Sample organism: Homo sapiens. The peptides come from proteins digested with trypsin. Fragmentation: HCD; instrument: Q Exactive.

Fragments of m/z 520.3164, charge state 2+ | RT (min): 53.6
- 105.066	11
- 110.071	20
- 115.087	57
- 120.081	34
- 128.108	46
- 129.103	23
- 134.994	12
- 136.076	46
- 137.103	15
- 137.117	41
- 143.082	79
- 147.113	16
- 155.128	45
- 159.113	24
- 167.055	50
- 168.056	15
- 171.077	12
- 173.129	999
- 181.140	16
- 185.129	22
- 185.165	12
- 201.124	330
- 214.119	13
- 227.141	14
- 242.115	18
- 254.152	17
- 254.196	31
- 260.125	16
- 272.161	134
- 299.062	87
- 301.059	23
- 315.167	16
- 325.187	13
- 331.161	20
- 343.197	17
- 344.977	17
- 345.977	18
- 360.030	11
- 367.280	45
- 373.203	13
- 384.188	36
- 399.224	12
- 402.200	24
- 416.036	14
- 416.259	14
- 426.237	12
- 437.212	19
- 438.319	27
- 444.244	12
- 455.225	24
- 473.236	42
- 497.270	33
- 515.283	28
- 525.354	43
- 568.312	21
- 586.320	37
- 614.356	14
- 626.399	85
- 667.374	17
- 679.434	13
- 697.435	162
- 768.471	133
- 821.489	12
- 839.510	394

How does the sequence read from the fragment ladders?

From precursor m/z 520.3164 and charge 2+, the neutral mass comes to 1038.618 Da.

y series, reading in from the C-terminus, initial value water plus a proton (19.018):
y1 155.128: +136.110 = K(+8.01)
y2 254.196: +99.068 = V
y3 367.280: +113.084 = L/I
y4 438.319: +71.039 = A
y5 525.354: +87.035 = S
y6 626.399: +101.045 = T
y7 697.435: +71.036 = A
y8 768.471: +71.036 = A
y9 839.510: +71.039 = A
Interval from the last y ion to the full peptide (MH+): 200.12 = a gap that may be L/I + S, or T + V (this step gives no order)

In the b series, reading runs from the N-terminus and begins at a proton (1.007):
b2 201.124: +200.117 = a gap that may be L/I + S, or T + V (this step gives no order)
b3 272.161: +71.037 = A
b4 343.197: +71.036 = A
b6 515.283: +172.086 = a gap that may be A + T (this step gives no order)

So far the sequence reads [200.117 Da]AAATSALVK[Label:13C(6)15N(2)], with masses in place of the unread parts. Read L as L or I.

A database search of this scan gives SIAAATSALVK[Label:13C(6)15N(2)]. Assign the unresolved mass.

200.117 = SI (calculated 200.116)
Whole peptide: calculated 1038.616 Da, measured 1038.618.

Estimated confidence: very high, 99%
Peak identities: 115.09: int. AA-CO, 137.12: y1-H2O, 143.08: int. AA, 155.13: y1, 173.13: a2, 185.13: int. IA, 201.12: b2, 214.12: int. AAA, 242.12: int. ATS-H2O, 254.15: b3-H2O, 254.20: y2, 260.13: int. ATS, 272.16: b3, 315.17: int. AAAT, 325.19: b4-H2O, 331.16: int. AATS, 343.20: b4, 367.28: y3, 438.32: y4, 497.27: b6-H2O, 515.28: b6, 525.35: y5, 626.40: y6, 697.44: y7, 768.47: y8, 839.51: y9